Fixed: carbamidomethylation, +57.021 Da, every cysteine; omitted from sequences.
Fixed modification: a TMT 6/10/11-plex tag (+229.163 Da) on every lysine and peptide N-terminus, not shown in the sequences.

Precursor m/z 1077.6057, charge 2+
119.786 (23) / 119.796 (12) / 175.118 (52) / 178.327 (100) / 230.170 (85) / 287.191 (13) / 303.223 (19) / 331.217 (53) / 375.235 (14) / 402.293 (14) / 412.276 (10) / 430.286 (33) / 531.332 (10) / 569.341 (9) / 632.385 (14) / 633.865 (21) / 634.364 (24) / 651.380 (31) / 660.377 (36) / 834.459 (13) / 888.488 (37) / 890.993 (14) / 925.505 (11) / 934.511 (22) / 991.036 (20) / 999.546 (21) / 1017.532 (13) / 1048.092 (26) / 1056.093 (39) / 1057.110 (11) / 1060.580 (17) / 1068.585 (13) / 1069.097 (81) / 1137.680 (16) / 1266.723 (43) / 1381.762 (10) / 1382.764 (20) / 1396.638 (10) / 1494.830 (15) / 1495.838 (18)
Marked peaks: [(175.118, "y1"), (230.170, "cleaved tag"), (303.223, "a1"), (331.217, "b1"), (375.235, "y3"), (402.293, "a2"), (412.276, "b2-H2O"), (430.286, "b2"), (531.332, "b3"), (569.341, "y7(2+)"), (632.385, "a4"), (633.865, "y8(2+)"), (634.364, "y8(2+) iso1"), (651.380, "y5"), (660.377, "b4"), (888.488, "b6"), (925.505, "b12-NH3(2+)"), (1017.532, "b7"), (1069.097, "parent-NH3(2+)"), (1137.680, "y7"), (1266.723, "y8"), (1381.762, "y9"), (1494.830, "y10"), (1495.838, "y10 iso1")]
Hits:
* TVTEIDEKEYISLR, probability 0.99
Matched intensity: 64% | Backbone bonds with an ion: 10 of 13 | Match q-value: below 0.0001 | Protein's organism: Homo sapiens

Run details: Sample species: Homo sapiens. Experimental condition: material: cultured cells. Enzyme used for proteolysis: trypsin. Fragmentation by HCD; spectra measured on Orbitrap Fusion Lumos.